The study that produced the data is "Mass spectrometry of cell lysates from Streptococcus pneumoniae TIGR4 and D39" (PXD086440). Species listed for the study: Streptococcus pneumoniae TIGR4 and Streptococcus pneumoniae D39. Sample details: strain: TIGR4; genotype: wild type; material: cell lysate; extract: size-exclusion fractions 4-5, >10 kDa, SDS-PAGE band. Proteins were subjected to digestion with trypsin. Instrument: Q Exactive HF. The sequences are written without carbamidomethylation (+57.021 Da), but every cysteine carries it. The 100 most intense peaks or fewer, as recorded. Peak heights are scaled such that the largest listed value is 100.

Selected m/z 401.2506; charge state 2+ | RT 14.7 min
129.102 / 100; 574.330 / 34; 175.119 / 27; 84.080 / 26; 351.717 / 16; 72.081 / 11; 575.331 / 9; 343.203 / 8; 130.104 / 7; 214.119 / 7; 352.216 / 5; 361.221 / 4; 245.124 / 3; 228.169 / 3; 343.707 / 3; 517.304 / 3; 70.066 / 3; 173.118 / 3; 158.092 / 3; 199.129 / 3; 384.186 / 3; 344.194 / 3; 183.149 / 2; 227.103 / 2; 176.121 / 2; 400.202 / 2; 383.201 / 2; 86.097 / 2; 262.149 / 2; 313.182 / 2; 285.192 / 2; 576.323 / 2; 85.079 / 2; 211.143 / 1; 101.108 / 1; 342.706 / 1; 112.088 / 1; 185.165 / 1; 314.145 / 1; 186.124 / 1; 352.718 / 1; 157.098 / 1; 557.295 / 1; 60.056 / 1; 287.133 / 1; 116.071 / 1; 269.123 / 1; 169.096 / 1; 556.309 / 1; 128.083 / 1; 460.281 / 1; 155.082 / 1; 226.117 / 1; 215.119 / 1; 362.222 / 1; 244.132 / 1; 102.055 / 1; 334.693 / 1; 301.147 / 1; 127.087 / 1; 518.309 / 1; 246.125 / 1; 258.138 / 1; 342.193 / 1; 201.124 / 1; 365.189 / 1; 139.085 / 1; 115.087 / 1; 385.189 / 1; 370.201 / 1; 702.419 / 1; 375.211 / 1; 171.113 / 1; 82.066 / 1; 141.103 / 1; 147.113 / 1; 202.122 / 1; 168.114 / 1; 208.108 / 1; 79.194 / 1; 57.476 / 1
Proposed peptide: VKGGVVSR (confidence 99%)
Modified residues: none
Monoisotopic mass: 800.4868 Da
Precursor mass error: -0.2 ppm
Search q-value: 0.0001
Organism: Streptococcus pneumoniae
Fragment assignments:
129.102: internal GV-CO
574.330: y6
175.119: y1
84.080: immonium K-NH3
351.717: y7++
72.081: immonium V
575.331: y6 13C
343.203: y3-H2O
130.104: internal GV-CO 13C
214.119: internal GGV
352.216: y7++ 13C
361.221: y3
245.124: y2-NH3
228.169: b2
517.304: y5
158.092: y1-NH3
344.194: y3-NH3
176.121: y1 13C
262.149: y2
285.192: b3
211.143: b2-NH3
101.108: immonium K
342.706: y7-H2O++
112.088: immonium R-NH3
186.124: internal KG
352.718: y7++ 13C2
157.098: internal GV
557.295: y6-NH3
556.309: y6-H2O
460.281: y4
362.222: y3 13C
518.309: y5 13C
246.125: y2-NH3 13C
702.419: y7